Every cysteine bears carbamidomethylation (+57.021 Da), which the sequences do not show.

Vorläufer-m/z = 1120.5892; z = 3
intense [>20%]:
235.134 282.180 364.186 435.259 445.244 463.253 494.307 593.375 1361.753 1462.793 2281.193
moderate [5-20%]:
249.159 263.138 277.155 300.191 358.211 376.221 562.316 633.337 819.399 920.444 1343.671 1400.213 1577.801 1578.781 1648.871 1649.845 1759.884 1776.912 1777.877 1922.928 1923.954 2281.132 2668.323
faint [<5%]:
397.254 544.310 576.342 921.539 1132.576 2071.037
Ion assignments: int(LY-CO) (249.159), int(YV) (263.138), int(LY) (277.155), b3-H2O (282.180), b3 (300.191), int(PLF) (358.211), int(SLY) (364.186), int(LYV) (376.221), y3 (397.254), a4 (435.259), b4-H2O (445.244), b4 (463.253), y4 (494.307), b5-H2O (544.310), b5 (562.316), y5-NH3 (576.342), y5 (593.375), int(PLFFQ) (633.337), y8 (921.539), y20-NH3++ (1132.576), y12 (1361.753), y13 (1462.793), y14 (1577.801), y28-NH3++ (1578.781), y15 (1648.871), y16-NH3 (1759.884), y16 (1776.912), y17 (1923.954), y18 (2071.037), y20 (2281.193), y24-NH3 (2668.323)
Possible sequences:
1. VSLYVIDSTTPLFFQADTPSQQNTIVPHLK (99%)
Mods: none
Formula: C154H239N37O47
Monoisotopic mass: 3358.7449 Da
Mass error: +0.3 ppm
Cleavages seen: 15 of 29
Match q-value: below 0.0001
Protein match: Translation machinery-associated protein 20 (SMACR_03761, A0A8S8ZH57)
Residues: 56-85
Measured neutral mass: 3358.746 Da

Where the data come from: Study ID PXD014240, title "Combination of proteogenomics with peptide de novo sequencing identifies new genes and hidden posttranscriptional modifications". Sample origin: Sordaria macrospora. The digest was prepared with trypsin.